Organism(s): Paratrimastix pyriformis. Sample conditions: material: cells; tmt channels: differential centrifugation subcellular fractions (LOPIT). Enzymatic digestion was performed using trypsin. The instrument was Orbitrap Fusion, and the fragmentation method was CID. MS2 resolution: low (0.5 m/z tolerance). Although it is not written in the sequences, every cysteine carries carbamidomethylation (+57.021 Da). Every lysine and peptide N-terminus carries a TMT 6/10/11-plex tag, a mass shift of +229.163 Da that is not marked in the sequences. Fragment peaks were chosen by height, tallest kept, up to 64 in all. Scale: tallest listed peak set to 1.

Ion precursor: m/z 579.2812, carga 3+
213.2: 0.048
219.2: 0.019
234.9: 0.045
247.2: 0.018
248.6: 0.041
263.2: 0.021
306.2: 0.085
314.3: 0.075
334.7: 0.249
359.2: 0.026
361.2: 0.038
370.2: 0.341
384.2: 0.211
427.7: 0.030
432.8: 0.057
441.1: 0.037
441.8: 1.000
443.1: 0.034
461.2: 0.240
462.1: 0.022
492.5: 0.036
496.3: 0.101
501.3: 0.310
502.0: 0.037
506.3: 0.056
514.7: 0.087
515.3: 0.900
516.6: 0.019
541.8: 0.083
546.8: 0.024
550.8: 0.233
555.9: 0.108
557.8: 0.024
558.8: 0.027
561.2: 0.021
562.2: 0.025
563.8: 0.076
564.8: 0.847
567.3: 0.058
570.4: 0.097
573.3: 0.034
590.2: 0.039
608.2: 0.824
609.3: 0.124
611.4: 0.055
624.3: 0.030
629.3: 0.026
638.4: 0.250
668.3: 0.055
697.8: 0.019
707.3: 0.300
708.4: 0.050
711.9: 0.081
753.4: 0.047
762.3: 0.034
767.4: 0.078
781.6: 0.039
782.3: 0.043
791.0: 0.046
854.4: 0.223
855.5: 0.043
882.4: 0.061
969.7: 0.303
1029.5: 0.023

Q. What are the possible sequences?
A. EHDGVDFVFFTGH (near certain)

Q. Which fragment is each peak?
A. 213.2 is y2 | 248.6 is b2^2 | 306.2 is b3^2 | 314.3 is y3 | 334.7 is b4^2 | 359.2 is b1 | 384.2 is b5^2 | 427.7 is y7^2 | 441.8 is b6^2 | 461.2 is y4 | 462.1 is y4+i | 496.3 is b2 | 515.3 is b7^2 | 555.9 is b8-H2O^2 | 564.8 is b8^2 | 608.2 is y5 | 609.3 is y5+i | 611.4 is b3 | 638.4 is b9^2 | 668.3 is b4 | 707.3 is y6 | 708.4 is y6+i | 711.9 is b10^2 | 762.3 is b11^2 | 767.4 is b5 | 791.0 is b12^2 | 854.4 is y7 | 855.5 is y7+i | 882.4 is b6 | 1029.5 is b7